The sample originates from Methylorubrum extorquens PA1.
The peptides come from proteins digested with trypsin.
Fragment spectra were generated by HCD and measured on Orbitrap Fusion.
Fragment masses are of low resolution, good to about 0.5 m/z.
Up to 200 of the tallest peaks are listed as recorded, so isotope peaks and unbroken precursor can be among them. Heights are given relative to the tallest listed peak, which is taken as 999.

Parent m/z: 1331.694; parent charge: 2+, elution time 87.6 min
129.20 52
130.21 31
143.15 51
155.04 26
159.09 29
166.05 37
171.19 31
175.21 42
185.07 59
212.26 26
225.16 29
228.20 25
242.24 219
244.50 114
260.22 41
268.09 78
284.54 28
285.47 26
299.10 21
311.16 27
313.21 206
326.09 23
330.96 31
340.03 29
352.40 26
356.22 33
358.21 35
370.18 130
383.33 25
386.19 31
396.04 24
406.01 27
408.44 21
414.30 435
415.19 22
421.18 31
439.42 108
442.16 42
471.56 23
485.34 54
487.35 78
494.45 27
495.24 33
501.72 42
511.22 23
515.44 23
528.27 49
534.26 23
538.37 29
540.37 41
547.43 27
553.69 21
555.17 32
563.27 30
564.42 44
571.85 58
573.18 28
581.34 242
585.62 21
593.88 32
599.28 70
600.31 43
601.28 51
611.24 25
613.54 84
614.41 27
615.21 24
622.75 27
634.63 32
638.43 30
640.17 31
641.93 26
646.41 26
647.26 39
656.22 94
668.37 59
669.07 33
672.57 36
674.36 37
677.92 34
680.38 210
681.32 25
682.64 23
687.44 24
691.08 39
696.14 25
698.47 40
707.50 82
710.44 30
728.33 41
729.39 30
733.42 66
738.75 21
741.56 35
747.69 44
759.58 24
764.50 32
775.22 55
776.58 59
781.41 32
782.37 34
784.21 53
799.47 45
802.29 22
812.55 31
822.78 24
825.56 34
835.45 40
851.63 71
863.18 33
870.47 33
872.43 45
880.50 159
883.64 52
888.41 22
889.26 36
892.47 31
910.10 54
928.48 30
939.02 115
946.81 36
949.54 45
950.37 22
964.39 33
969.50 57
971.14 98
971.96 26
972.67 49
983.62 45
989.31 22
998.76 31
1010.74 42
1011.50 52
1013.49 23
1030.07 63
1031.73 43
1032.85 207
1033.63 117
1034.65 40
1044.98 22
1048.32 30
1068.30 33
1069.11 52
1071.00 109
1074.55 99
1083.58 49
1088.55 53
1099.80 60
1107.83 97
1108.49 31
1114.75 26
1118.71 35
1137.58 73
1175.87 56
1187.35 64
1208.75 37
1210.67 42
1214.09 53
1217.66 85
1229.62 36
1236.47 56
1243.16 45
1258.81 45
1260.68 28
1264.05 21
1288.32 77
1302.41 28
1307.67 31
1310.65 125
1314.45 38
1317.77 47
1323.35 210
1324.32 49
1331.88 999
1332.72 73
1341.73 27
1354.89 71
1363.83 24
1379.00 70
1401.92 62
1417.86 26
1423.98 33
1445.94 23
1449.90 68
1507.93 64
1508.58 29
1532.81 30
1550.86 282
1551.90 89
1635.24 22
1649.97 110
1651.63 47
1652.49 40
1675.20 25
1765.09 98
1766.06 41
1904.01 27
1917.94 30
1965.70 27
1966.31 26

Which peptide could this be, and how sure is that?
[Carbamyl]-VVAGQTVTVDVPVHFVNEDQAPGIK 90%

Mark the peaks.
y2: 260.22
y4: 414.30
y5: 485.34
y6: 613.54
y7: 728.33
y11: 1217.66
y12 2+: 677.92
y14: 1550.86
y15: 1649.97
y15 2+: 825.56
y16: 1765.09
y19 2+: 1032.85
y22 2+: 1175.87
y24 2+: 1260.68
b1: 143.15
b2: 242.24
b3: 313.21
b4: 370.18
b6: 599.28
b7: 698.47
b8: 799.47
b10: 1013.49
b14: 1445.94
b24 2+: 1258.81
y1-H2O: 129.20
y7-H2O: 710.44
y14-H2O: 1532.81
b6-H2O: 581.34
b7-H2O: 680.38
b8-H2O: 781.41
b8-NH3: 782.37
b9-H2O: 880.50
b18-NH3: 1917.94
a9: 870.47
a14: 1417.86
y4 M+1: 415.19
y6 M+1: 614.41
y14 M+1: 1551.90
y16 M+1: 1766.06

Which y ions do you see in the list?
y2, y4, y5, y6, y7, y11, y12, y14, y15, y16, y19, y22 and y24.

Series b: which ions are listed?
b1, b2, b3, b4, b6, b7, b8, b10, b14 and b24.